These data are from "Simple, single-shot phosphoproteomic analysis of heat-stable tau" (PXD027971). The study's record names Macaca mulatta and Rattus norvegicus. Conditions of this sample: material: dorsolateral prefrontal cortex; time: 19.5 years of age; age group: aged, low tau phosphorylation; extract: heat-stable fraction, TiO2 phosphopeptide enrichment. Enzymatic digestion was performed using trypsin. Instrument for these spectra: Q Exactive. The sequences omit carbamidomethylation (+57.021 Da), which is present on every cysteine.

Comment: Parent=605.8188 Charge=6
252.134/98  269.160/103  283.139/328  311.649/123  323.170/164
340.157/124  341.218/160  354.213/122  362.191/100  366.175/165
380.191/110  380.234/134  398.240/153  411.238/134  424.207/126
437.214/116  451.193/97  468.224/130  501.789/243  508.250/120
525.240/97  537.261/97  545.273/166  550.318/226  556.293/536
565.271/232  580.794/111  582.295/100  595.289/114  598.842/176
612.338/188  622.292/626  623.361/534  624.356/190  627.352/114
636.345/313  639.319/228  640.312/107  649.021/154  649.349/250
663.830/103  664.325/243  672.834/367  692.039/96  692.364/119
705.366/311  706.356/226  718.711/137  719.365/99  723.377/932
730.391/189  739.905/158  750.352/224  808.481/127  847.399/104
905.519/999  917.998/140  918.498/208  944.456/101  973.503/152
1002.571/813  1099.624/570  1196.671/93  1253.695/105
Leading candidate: KPQGPQSPPGNAQGPPQQGGNKPQGPPPPGKPQGPPK isolated at M+1, leaning, 80%
Identified fragments: 341.218 is y3+, 398.240 is y4+, 905.519 is y9+, 1002.571 is y10+, 501.789 is y10++, 1099.624 is y11+, 550.318 is y11++, 1196.671 is y12+, 598.842 is y12++, 1253.695 is y13+, 627.352 is y13++, 739.905 is y15++, 917.998 is y19++, 612.338 is y19+++, 354.213 is b3+, 411.238 is b4+, 636.345 is b6+, 723.377 is b7+, 362.191 is b7++, 672.834 is b14++, 705.366 is b7-H2O+, 706.356 is b7-NH3+, 663.830 is b14-H2O++, 664.325 is b14-NH3++, 252.134 is PPG internal, 283.139 is PQG internal, 323.170 is PPQ internal, 366.175 is PPGN internal, 380.191 is PQGP internal, 437.214 is PPGNA internal, 508.250 is PQGPQ internal, 525.240 is PGNAQG internal, 565.271 is PPGNAQ internal, 918.498 is y19++ M+1